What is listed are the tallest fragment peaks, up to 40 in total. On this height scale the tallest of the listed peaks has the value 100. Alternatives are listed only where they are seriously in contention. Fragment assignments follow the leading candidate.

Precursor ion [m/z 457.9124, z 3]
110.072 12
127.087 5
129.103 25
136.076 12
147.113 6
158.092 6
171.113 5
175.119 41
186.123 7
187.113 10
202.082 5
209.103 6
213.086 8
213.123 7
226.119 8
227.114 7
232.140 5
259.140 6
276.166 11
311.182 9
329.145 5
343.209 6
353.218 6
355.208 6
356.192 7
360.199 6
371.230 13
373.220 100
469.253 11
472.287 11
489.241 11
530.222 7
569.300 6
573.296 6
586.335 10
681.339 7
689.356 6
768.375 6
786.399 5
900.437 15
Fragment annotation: 175.119 is y1, 276.166 is y2, 373.220 is y3, 187.113 is y3++, 472.287 is y4, 586.335 is y5, 371.230 is b3, 786.399 is b8, 900.437 is b9, 158.092 is y1-NH3, 259.140 is y2-NH3, 355.208 is y3-H2O, 356.192 is y3-NH3, 569.300 is y5-NH3, 353.218 is b3-H2O, 202.082 is internal-SN, 329.145 is internal-PSGS, 530.222 is internal-PSGSSN
Top hit: KLEPSGSSNVPTR
Match probability: 99%
Not ruled out: n/a
Modifications: none; Formula: C57H98N18O21; Precursor error: -0.0 ppm; Matched intensity: 60%; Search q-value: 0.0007

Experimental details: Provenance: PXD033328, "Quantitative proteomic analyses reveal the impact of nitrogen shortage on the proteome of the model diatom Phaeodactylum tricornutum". Origin (species): Phaeodactylum tricornutum. Sample conditions: strain: Pt1 CCMP2561; material: cells; time: 7 days. Protein digestion was performed with trypsin. Which instrument and fragmentation? Q Exactive HF and HCD.